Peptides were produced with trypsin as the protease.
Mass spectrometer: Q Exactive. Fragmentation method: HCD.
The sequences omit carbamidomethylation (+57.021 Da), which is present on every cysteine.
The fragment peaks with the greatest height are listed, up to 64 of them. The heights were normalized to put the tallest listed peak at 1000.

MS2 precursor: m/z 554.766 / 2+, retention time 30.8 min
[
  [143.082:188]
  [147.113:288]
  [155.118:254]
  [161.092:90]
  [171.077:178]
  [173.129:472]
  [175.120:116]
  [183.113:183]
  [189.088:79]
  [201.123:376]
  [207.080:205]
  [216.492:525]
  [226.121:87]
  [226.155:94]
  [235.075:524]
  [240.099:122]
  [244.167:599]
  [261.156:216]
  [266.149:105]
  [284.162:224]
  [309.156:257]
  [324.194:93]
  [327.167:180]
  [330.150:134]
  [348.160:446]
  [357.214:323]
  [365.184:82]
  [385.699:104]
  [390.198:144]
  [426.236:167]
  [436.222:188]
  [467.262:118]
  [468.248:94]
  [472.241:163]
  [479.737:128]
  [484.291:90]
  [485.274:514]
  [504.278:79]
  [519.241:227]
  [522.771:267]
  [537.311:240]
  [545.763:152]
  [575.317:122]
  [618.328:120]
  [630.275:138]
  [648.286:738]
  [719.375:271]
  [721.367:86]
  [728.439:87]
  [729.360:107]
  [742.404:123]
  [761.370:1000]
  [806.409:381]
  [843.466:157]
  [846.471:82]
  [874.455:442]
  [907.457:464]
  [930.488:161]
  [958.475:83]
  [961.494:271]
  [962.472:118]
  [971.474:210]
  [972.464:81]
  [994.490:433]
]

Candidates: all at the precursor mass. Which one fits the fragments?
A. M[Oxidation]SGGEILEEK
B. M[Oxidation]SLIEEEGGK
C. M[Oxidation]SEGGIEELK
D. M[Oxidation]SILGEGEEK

The answer is B.

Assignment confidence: confident, 99%
Fragment assignments: 761.370: y7+ | 648.286: y6+ | 235.075: b2+ | 348.160: b3+ | 874.455: y8+ | 147.113: y1+ | 961.494: y9+ | 519.241: y5+ | 284.162: b3-CH4SO+ | 261.156: y3+ | 207.080: a2+ | 171.077: b2-CH4SO+ | 472.241: y9-H2O++ | 545.763: parent-H2O++ | 390.198: y4+ | 630.275: y6-H2O+ | 330.150: b3-H2O+